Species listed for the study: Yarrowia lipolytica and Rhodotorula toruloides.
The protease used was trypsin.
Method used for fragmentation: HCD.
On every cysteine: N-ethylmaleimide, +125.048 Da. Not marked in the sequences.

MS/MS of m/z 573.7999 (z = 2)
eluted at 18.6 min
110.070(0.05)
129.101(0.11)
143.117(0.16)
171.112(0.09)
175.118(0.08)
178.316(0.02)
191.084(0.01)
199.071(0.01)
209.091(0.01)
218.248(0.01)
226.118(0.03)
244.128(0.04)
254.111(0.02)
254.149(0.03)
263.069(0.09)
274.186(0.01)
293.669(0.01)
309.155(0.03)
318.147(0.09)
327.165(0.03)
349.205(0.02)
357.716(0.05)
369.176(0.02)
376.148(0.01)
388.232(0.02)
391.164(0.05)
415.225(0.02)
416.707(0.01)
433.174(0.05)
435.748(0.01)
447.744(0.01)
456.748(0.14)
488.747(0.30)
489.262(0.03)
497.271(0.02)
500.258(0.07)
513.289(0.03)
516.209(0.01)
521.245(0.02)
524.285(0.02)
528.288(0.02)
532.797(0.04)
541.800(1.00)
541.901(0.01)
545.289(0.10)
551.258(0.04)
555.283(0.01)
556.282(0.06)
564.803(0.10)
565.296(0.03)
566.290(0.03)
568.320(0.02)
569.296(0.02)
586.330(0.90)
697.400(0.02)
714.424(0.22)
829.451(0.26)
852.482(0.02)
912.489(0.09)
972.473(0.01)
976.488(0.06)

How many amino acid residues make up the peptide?
Residues: 10.

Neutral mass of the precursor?
1145.585 Da, where the mass equals 2 times (m/z − 1.00728).

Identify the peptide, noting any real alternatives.
GLM(+15.99)DKPTNVR
How sure: almost certain

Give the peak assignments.
a2 143.117 | b2 171.112 | y1 175.118 | int(DK) 244.128 | b3-CH4SO 254.149 | int(M(+15.99)D) 263.069 | y2 274.186 | y5(2+) 293.669 | b3 318.147 | y6-NH3(2+) 349.205 | y6(2+) 357.716 | b4-CH4SO 369.176 | y3 388.232 | int(M(+15.99)DK) 391.164 | y7(2+) 415.225 | b4 433.174 | y8-CH4SO(2+) 456.748 | y8(2+) 488.747 | b5-CH4SO 497.271 | y9-CH4SO(2+) 513.289 | prec-CH4SO(2+) 541.800 | y9(2+) 545.289 | prec-H2O(2+) 564.803 | y5-H2O 568.320 | y5-NH3 569.296 | y5 586.330 | y6-NH3 697.400 | y6 714.424 | y7 829.451 | y8-CH4SO 912.489 | b9 972.473 | y8 976.488

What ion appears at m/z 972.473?
The signal at m/z 972.473 corresponds to b9, namely the first 9 residues (GLMDKPTNV), charge 1+.

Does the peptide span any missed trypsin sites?
None were missed.

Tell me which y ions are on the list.
y1, y2, y3, y5, y6, y7, y8 and y9.